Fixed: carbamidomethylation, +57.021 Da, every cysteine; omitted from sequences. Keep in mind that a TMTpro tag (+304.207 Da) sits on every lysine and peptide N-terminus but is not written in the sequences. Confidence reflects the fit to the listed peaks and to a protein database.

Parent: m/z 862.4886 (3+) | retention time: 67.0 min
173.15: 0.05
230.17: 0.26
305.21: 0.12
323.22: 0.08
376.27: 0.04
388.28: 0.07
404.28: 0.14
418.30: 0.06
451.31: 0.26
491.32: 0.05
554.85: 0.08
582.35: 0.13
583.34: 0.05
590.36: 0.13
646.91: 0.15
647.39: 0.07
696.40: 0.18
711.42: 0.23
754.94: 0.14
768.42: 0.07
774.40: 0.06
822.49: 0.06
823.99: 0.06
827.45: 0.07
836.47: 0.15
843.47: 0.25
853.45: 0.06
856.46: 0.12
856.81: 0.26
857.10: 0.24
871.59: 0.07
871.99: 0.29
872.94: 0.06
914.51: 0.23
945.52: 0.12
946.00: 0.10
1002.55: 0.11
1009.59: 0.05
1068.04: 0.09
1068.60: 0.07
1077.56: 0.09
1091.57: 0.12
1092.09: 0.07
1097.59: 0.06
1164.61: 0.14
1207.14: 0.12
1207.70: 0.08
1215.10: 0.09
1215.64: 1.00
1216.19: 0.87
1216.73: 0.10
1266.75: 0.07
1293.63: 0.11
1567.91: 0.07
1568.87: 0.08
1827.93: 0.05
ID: VSAKNALESYAFNMK
ID confidence: near certain
Not ruled out: nothing close
Modified residues: only the fixed ones | Elemental formula: C98[13C]21H192N22[15N]6O32S | Calculated mass: 2584.4505 Da | Intensity explained: 45% | Backbone bonds with an ion: 12 of 14 | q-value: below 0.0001
Peak assignments: 305.21 = cleaved tag; 404.28 = b1; 451.31 = y1; 491.32 = b2; 554.85 = b5++; 582.35 = y2; 590.36 = b6++; 646.91 = b7++; 696.40 = y3; 711.42 = b8++; 754.94 = b9++; 836.47 = b10++; 843.47 = y4; 856.46 = p-H2O+++; 856.81 = p-NH3+++; 871.99 = b11++; 914.51 = y5; 945.52 = b12++; 1002.55 = b13++; 1077.56 = y6; 1091.57 = y14++; 1164.61 = y7; 1293.63 = y8

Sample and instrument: The study covers Homo sapiens and Bos taurus. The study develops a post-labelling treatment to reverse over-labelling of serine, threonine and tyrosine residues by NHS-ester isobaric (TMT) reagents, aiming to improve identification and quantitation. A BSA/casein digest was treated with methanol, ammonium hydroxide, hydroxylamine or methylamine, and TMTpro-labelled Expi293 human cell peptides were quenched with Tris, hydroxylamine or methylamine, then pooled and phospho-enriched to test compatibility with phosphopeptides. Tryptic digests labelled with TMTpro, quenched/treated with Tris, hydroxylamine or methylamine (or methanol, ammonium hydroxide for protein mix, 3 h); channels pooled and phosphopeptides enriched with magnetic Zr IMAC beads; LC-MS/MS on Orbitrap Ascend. Recorded for this sample: strain: Expi293; material: cell line tryptic peptides; treatment: Tris quench. The digesting enzyme was trypsin. Instrument used: Orbitrap Ascend. Fragmentation used: HCD.